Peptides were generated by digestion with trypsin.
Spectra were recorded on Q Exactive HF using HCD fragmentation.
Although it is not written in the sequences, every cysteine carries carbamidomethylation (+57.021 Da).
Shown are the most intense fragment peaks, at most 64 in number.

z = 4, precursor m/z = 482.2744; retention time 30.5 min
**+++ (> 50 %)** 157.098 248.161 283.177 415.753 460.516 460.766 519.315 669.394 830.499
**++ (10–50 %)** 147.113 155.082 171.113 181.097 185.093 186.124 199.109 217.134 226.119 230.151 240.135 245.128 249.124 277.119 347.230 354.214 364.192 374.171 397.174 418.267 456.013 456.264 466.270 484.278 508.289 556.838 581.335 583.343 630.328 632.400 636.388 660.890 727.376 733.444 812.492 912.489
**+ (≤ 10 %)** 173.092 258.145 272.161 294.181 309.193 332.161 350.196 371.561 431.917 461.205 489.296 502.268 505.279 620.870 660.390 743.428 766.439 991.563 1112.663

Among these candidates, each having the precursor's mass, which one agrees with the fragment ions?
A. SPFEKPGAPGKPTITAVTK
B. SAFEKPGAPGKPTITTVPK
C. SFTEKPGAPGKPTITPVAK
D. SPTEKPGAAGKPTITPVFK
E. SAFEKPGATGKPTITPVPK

A, that is, SPFEKPGAPGKPTITAVTK.

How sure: 99%
Peaks accounted for: 147.113 -> y(1) | 248.161 -> y(2) | 347.230 -> y(3) | 418.267 -> y(4) | 519.315 -> y(5) | 632.400 -> y(6) | 733.444 -> y(7) | 830.499 -> y(8) | 415.753 -> y(8)++ | 1112.663 -> y(11) | 556.838 -> y(11)++ | 371.561 -> y(11)+++ | 620.870 -> y(13)++ | 669.394 -> y(14)++ | 489.296 -> y(15)+++ | 581.335 -> y(17)+++ | 460.516 -> y(18)++++ | 185.093 -> b(2) | 332.161 -> b(3) | 461.205 -> b(4) | 230.151 -> y(2)-H2O | 812.492 -> y(8)-H2O | 660.390 -> y(14)-H2O++ | 157.098 -> a(2) | 155.082 -> internal PG | 171.113 -> internal AV | 173.092 -> internal TA | 181.097 -> internal PT-H2O | 186.124 -> internal GK | 199.109 -> internal PT | 217.134 -> internal PF-CO | 226.119 -> internal PGA | 240.135 -> internal EK-H2O | 245.128 -> internal PF | 249.124 -> internal FE-CO | 258.145 -> internal EK | 272.161 -> internal TAV | 277.119 -> internal FE | 283.177 -> internal KPG | 354.214 -> internal KPGA | 374.171 -> internal PFE | 484.278 -> internal PTITA | 502.268 -> internal PFEK | 508.289 -> internal PGAPGK | 583.343 -> internal PTITAV | 460.766 -> y(18)++++ 13C | 660.890 -> y(14)-H2O++ 13C